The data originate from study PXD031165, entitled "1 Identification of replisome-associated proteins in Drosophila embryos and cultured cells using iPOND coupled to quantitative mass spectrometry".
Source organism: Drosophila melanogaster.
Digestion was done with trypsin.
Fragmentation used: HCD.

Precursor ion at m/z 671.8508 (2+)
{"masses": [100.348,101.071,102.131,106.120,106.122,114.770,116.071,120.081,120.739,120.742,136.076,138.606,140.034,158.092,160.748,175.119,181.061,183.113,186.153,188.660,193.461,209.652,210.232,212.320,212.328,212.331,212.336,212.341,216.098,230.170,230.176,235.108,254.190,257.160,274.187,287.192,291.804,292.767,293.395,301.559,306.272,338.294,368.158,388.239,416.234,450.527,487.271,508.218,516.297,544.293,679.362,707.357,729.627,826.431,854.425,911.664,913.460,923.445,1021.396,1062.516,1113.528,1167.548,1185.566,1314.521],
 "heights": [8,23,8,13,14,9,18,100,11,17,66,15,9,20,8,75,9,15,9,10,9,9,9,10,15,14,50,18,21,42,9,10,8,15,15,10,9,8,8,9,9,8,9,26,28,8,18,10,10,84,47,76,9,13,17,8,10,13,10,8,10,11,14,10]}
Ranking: {"(+229.16)-GEAGYFSQVR": "99%"}
Mods: a TMT 6/10/11-plex tag on the N-terminus
Formula: C57[13C]4H92N15[15N]O18
Monoisotopic mass: 1341.6880 Da
Intensity explained: 60%
Organism: Drosophila melanogaster
Measured neutral mass: 1341.687 Da
Residues the ladder does not order: S7-Q8
Peaks accounted for: 175.119 y1+, 274.187 y2+, 287.192 b1+, 416.234 b2+, 487.271 b3+, 544.293 b4+, 707.357 b5+, 854.425 b6+, 158.092 y1-NH3+, 257.160 y2-NH3+, 923.445 b7-H2O+, 388.239 a2+, 516.297 a4+, 679.362 a5+, 826.431 a6+, 216.098 SQ internal, 235.108 FS internal, 368.158 GYF internal, 101.071 imm Q, 120.081 imm F, 136.076 imm Y, 230.170 tag ion